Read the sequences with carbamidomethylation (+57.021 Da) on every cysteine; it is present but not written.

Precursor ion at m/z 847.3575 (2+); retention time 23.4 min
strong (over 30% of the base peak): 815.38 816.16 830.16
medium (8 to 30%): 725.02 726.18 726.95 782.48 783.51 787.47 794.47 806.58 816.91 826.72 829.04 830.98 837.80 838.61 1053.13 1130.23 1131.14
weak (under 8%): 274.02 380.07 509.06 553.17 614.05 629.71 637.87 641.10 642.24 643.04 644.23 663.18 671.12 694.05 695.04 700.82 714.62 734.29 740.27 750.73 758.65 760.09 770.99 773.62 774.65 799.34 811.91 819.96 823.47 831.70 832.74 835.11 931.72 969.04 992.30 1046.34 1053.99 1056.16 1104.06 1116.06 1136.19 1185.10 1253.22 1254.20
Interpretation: [Acetyl]-AEHEESKAESM[Oxidation]MEK [0.65]; alternatively [Acetyl]-AEHEESKAESMM[Oxidation]EK [0.30]
Measured neutral mass: 1692.700 Da
Fragment annotation (best match):
- 726.18: y12(2+)
- 725.02: b6
- 1053.13: b9
- 637.87: b5
- 641.10: y5
- 380.07: b3
- 509.06: b4
- 1053.99: b9 iso1
- 1056.16: y9
- 835.11: b7-H2O
- 642.24: y5 iso1

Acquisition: The digestion used trypsin. Fragmentation used: CID. Fragments were measured at unit resolution, so match them within 0.5 m/z.